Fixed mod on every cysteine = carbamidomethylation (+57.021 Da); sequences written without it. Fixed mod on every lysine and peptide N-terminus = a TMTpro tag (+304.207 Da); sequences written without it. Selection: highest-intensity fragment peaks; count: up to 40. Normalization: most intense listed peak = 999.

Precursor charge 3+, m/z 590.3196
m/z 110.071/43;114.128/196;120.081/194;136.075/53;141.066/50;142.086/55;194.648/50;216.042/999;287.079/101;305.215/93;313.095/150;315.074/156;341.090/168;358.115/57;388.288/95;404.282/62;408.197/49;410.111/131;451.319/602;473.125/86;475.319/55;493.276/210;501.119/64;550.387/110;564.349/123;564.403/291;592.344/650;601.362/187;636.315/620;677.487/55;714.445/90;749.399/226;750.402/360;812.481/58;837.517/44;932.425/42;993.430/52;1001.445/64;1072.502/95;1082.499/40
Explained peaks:
136.075,Y immonium
216.042,Y(ph) immonium
305.215,intact tag
451.319,y(1)+
493.276,b(2)+
501.119,internal-PY[Phospho]C
564.349,a(3)+
564.403,y(2)+
592.344,b(3)+
677.487,y(3)+
837.517,y(4)+
932.425,b(5)+
Hits:
#1 MGVPY[Phospho]CIIK	high, 99%
Modifications: phosphorylation on Y5 | Calculated monoisotopic mass: 1767.9314 Da | Mass error: +3.2 ppm | Intensity explained: 47% | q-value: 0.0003 | Species: Homo sapiens | Residues whose order the peaks leave open: M1-G2, P4-Y5

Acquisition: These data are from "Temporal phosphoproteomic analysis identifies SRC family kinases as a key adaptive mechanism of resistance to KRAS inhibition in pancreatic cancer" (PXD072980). The material is from Homo sapiens. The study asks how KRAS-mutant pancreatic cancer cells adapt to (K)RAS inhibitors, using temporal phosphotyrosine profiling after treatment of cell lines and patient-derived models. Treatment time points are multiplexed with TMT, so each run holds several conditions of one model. Experimental condition: strain: Panc 04.03; material: pancreatic cancer cells. Digestion of the proteins employed trypsin. Instrument: Orbitrap Exploris 480, HCD.